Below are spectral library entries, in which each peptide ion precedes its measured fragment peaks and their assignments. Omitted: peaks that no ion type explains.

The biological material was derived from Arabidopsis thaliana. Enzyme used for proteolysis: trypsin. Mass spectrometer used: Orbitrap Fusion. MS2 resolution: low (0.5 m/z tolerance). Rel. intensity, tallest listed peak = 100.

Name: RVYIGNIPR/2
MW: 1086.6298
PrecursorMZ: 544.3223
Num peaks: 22
129.05 12 a1
136.07 45 Imm-Y
157.07 10 y1-H2O
175.09 22 y1
228.22 11 a2
255.18 50 y2-NH3
272.27 31 y2
556.40 21 y5
589.27 13 b5
669.27 21 y6
686.31 27 b6-NH3
703.45 62 b6
704.37 26 b6 13C
788.47 100 a7
799.50 14 b7-NH3
816.47 63 b7
817.47 28 b7 13C
832.44 67 y7
833.55 33 y7 13C
914.56 18 y8-NH3
931.55 92 y8
932.56 46 y8 13C
Certainty: 99%

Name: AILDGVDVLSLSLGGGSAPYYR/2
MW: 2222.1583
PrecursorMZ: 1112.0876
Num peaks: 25
185.05 14 b2
551.28 17 b6-H2O
569.42 15 b6
598.37 51 y4
599.32 25 y4 13C
664.33 14 y13++
669.41 26 y5
684.33 24 b7
756.40 14 y6
783.47 16 b8
813.39 19 y7
870.44 22 y8
927.40 81 y9
928.40 60 y9 13C
1040.53 36 y10
1127.51 100 y11
1128.51 76 y11 13C
1240.62 46 y12
1241.61 39 y12 13C
1327.63 87 y13
1328.69 69 y13 13C
1440.69 57 y14
1441.70 63 y14 13C
1539.79 13 y15
1654.88 16 y16
Certainty: 99%

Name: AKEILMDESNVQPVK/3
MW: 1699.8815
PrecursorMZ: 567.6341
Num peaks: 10
343.30 100 y3
401.24 56 b7++
442.29 41 b4
555.45 68 b5
570.33 98 y5
684.36 55 y6
771.48 96 y7
801.32 73 b7
900.54 54 y8
1015.45 70 y9
Certainty: 99%

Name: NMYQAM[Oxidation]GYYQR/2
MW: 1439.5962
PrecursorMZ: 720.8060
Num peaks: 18
136.02 59 Imm-Y
174.99 26 y1
218.09 75 a2
246.08 57 b2
409.13 61 b3
466.23 26 y3
608.37 22 b5
629.36 22 y4
686.33 74 y5
687.39 20 y5 13C
833.33 51 y6
834.31 27 y6 13C
904.45 100 y7
905.49 40 y7 13C
1032.51 54 y8
1033.41 40 y8 13C
1195.51 47 y9
1196.44 42 y9 13C
Certainty: 99%

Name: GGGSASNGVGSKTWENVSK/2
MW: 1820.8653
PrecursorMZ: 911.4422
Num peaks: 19
333.15 21 y3
447.30 12 y4
531.38 26 b7
646.51 13 y12++
669.40 9 b9-H2O
687.59 13 b9
745.60 79 b16++
814.49 7 b11-NH3
831.39 8 b11
991.59 40 y8
992.52 8 y8 13C
1078.58 23 y9
1079.64 13 y9 13C
1135.58 100 y10
1136.56 62 y10 13C
1246.69 10 b14
1375.73 11 b15
1489.78 36 b16
1490.77 27 b16 13C
Certainty: 99%